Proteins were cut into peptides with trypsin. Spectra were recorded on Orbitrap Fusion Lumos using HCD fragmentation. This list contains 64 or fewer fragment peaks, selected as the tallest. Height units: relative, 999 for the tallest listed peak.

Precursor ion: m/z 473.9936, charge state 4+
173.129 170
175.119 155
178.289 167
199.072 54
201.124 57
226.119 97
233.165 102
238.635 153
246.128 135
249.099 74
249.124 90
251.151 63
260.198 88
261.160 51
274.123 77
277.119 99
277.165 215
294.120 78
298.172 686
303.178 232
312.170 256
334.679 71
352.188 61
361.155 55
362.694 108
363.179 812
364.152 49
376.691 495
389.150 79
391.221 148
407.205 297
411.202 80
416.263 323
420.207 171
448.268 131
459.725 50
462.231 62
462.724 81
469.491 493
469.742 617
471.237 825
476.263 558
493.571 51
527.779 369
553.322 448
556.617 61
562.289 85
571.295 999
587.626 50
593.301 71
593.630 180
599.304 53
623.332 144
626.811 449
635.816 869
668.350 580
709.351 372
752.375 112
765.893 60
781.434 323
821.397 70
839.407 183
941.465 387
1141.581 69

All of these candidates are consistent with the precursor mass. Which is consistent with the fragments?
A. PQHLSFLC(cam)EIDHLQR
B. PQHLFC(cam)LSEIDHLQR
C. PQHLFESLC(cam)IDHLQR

PQHLFESLC(cam)IDHLQR, candidate C. Matched b and y ions: 17 for A, 20 for B and 30 for C.

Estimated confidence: 0.99
Peaks accounted for:
173.129  int. SL-CO
175.119  y1
201.124  int. SL
226.119  b2
233.165  int. LF-CO
238.635  b4++
246.128  int. LC(cam)-CO
249.124  int. FE-CO
251.151  int. HL
261.160  int. LF
274.123  int. LC(cam)
277.119  int. FE
277.165  y4++
303.178  y2
312.170  b5++
334.679  y5++
352.188  y8+++
361.155  int. SLC(cam)
363.179  b3
364.152  int. FES
376.691  b6++
389.150  int. C(cam)ID
391.221  y6++
411.202  b7-H2O++
416.263  y3
420.207  b7++
448.268  a4
462.231  y7-H2O++
462.724  y7-NH3++
469.491  prec-H2O++++
469.742  prec-H2O++++ M+1
471.237  y7++
476.263  b4
527.779  y8++
553.322  y4
556.617  y13+++
562.289  y9-H2O++
571.295  y9++
599.304  y14+++
623.332  b5
626.811  y10-H2O++
635.816  y10++
668.350  y5
709.351  y11++
752.375  b6
765.893  y12++
781.434  y6
821.397  b7-H2O
839.407  b7
941.465  y7
1141.581  y9